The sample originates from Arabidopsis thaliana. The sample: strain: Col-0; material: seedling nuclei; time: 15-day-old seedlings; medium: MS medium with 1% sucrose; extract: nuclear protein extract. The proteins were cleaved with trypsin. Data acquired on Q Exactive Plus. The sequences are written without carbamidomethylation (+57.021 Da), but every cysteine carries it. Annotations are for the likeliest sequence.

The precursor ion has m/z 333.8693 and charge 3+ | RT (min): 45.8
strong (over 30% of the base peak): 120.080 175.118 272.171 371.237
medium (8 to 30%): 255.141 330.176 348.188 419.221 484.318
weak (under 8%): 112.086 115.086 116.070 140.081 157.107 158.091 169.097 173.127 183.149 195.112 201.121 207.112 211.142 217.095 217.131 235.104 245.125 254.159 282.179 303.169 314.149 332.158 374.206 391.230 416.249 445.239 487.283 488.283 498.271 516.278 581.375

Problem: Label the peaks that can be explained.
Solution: 272.171 (y2); 175.118 (y1); 120.080 (imm F); 371.237 (y3); 330.176 (b3-H2O); 419.221 (b4); 255.141 (y2-NH3); 348.188 (b3); 484.318 (y4); 183.149 (internal PL-CO); 158.091 (y1-NH3); 391.230 (a4); 235.104 (b2); 211.142 (internal PL); 173.127 (internal SL-CO); 581.375 (y5); 201.121 (internal SL); 488.283 (a5); 516.278 (b5); 498.271 (b5-H2O); 217.095 (b2-H2O); 254.159 (y2-H2O); 207.112 (a2); 112.086 (imm R-NH3); 282.179 (internal LAP); 169.097 (internal AP); 157.107 (y1-H2O)

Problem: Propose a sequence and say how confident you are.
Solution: FSLAPLVPR, probability 0.99

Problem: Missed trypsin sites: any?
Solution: It has none.

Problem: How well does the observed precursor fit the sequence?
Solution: By calculation the m/z is 333.8710, which means an error of -5.2 ppm.

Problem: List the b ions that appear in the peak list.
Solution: b2, b3, b4 and b5.